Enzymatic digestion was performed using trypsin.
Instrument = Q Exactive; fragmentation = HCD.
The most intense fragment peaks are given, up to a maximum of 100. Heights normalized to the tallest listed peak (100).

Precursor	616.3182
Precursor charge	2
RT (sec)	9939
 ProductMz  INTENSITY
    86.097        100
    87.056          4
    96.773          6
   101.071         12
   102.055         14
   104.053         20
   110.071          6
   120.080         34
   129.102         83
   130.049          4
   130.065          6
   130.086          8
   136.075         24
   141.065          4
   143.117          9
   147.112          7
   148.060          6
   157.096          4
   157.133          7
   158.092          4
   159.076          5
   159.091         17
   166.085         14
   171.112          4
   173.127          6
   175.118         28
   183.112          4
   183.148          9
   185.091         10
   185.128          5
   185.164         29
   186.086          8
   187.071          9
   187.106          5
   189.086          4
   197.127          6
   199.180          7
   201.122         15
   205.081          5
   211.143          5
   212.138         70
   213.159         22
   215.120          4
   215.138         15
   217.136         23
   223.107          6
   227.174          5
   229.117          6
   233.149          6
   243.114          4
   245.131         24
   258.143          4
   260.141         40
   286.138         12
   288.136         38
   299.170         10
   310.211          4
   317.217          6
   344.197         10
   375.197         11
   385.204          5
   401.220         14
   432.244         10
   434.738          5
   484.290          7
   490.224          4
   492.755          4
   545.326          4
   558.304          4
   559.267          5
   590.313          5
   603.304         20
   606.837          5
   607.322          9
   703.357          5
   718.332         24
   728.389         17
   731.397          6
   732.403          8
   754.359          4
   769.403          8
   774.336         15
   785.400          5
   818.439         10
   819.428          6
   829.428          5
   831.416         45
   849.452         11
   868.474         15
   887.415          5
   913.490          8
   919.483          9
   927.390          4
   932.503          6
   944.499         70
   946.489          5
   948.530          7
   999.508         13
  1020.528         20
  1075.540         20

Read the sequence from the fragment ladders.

Given a precursor m/z of 616.3182 and a charge of 2+, the neutral mass equals 1230.622 Da.

We read the y series from the C-terminus, starting from water plus a proton (19.018):
y1 175.118: +156.100 = R
y3 375.197: +200.079 = a gap consistent with A + E
y4 490.224: +115.027 = D
y5 603.304: +113.080 = L/I
y6 718.332: +115.028 = D
y7 831.416: +113.084 = L/I
y8 944.499: +113.083 = L/I
y9 1075.540: +131.041 = M
Final y -> MH+: 156.09 = V with the terminal +57.02

b ladder, starting at 1.007 for a proton, read from the N-terminus:
b1 157.096: +156.089 = V with the terminal +57.02
b2 288.136: +131.040 = M
b3 401.220: +113.084 = L/I

Putting the steps together: [Carbamidomethyl]-VMLLDLD[200.079 Da]R. This is not a full sequence. Any L could be I.

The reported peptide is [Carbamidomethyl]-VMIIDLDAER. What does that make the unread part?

AE accounts for the 200.079 gap (calc. 200.080).
Peptide mass: 1230.628 Da (calculated).

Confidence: 85%
Annotation:
- 86.097: immonium L/I
- 129.102: a1
- 944.499: y8
- 831.416: y7
- 260.141: a2
- 288.136: b2
- 175.118: y1
- 245.131: internal MI
- 718.332: y6
- 217.136: internal MI-CO
- 603.304: y5
- 104.053: immonium M
- 1075.540: y9
- 201.122: internal ID-CO
- 401.220: b3
- 102.055: immonium E
- 375.197: y3
- 187.071: internal DA
- 199.180: internal II-CO
- 229.117: internal ID
- 159.076: internal DA-CO
- 227.174: internal II
- 158.092: y1-NH3
- 490.224: y4
- 157.096: b1